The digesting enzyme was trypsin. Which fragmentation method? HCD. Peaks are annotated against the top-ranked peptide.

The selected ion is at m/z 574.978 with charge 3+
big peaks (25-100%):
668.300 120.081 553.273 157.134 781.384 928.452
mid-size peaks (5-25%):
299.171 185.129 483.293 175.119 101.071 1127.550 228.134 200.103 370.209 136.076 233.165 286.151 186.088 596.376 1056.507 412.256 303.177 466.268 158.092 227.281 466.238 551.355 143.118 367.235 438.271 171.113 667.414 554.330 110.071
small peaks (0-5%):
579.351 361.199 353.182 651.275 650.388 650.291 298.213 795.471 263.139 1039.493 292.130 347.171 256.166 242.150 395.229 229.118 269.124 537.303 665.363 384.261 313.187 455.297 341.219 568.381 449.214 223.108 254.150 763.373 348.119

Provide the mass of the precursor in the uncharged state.
It comes to 1721.912 Da, via (m/z − 1.00728) × 3.

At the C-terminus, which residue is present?
Arginine, R.

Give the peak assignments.
668.300 y5, 120.081 imm(F), 553.273 y4, 157.134 a2, 781.384 y6, 928.452 y7, 299.171 internal-LNA, 185.129 b2, 483.293 b5, 175.119 y1, 101.071 imm(Q), 1127.550 y9, 228.134 internal-LN, 200.103 internal-AQ, 370.209 internal-NAIA, 136.076 imm(Y), 286.151 y2-NH3, 186.088 internal-NA, 596.376 b6, 1056.507 y8, 412.256 b4, 303.177 y2, 466.268 b5-NH3, 158.092 y1-NH3, 466.238 y3, 667.414 b7, 579.351 b6-NH3, 651.275 y5-NH3, 650.388 b7-NH3, 650.291 y5-H2O, 298.213 b3, 795.471 b8, 1039.493 y8-NH3, 292.130 internal-YQ, 347.171 internal-AQF, 256.166 internal-AIA, 395.229 b4-NH3, 229.118 internal-ID, 384.261 a4, 313.187 internal-IAQ, 455.297 a5, 341.219 internal-LLN, 568.381 a6, 449.214 y3-NH3, 763.373 y6-H2O

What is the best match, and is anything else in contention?
ALLNAIAQFIDSYQR
Match confidence: 0.99